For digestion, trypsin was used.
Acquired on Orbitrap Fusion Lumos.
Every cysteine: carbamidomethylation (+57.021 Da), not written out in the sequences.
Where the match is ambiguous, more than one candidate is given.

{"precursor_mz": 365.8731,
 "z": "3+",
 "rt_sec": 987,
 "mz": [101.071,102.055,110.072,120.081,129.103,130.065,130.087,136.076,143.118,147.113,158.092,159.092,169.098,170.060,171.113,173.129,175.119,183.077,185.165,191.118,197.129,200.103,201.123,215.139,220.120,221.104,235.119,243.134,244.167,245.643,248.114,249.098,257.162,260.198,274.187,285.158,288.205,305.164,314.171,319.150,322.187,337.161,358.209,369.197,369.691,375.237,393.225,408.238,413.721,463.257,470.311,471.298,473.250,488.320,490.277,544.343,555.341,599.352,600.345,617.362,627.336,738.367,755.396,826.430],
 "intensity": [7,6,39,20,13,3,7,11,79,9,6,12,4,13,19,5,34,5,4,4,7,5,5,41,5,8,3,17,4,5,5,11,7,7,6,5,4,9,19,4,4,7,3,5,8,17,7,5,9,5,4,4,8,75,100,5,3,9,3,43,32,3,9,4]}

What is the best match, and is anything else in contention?
GLVAQHPAFR
Certainty: firm

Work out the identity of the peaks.
175.12 [y_1] | 322.19 [y_2] | 393.23 [y_3] | 490.28 [y_4] | 245.64 [y_4^2] | 627.34 [y_5] | 314.17 [y_5^2] | 755.40 [y_6] | 826.43 [y_7] | 413.72 [y_7^2] | 463.26 [y_8^2] | 171.11 [b_2] | 158.09 [y_1-17] | 305.16 [y_2-17] | 473.25 [y_4-17] | 738.37 [y_6-17] | 369.69 [y_6-17^2] | 143.12 [a_2] | 169.10 [PA internal] | 200.10 [AQ internal] | 235.12 [HP internal] | 337.16 [AQH internal] | 101.07 [imm. Q] | 110.07 [imm. H] | 120.08 [imm. F]

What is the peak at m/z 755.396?
Ion: y_6. m/z: 755.396. Corresponds to the last 6 residues (QHPAFR), charge 1+.